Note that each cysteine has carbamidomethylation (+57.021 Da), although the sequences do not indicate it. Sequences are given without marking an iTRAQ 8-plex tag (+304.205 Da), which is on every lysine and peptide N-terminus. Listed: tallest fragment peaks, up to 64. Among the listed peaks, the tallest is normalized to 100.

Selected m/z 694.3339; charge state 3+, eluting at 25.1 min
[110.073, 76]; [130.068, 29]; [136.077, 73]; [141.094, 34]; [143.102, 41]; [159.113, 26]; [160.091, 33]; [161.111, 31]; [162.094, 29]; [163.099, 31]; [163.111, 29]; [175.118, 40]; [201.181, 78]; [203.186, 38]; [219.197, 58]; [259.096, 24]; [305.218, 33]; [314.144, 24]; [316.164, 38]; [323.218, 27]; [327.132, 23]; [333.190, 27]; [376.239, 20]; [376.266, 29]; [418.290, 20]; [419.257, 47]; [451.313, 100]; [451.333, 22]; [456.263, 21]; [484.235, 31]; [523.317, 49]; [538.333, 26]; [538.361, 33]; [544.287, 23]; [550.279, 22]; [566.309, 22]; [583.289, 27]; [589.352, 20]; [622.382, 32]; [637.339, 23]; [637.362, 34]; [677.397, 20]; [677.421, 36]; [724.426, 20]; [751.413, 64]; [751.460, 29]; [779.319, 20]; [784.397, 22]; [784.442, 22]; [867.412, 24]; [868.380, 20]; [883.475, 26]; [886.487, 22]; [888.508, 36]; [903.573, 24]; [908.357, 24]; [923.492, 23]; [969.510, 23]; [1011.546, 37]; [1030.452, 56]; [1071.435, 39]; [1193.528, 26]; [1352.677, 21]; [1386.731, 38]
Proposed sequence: AFVEHYYTTFDNNR
Assignment confidence: fairly confident
Mods: only the fixed ones
Formula: C88[13C]7H133N24[15N]O28
Theoretical neutral mass: 2079.9957 Da
Precursor mass error: -7.6 ppm
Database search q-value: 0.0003
Protein: histidine kinase (Ahy_A03g010155, A0A445DLE0)
Measured neutral mass: 2079.980 Da
Peak identities: 110.073 (imm. H) | 136.077 (imm. Y) | 175.118 (y1) | 523.317 (b2) | 622.382 (b3) | 1030.452 (y8) | 1193.528 (y9)

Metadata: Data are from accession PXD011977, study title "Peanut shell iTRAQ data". Material from Arachis hypogaea was analysed. Sample conditions: run type: fraction series; material: shell; extract: high-pH reversed-phase peptide fraction; itraq channels: mixed treatment conditions. Digest: trypsin. Recorded on TripleTOF 5600.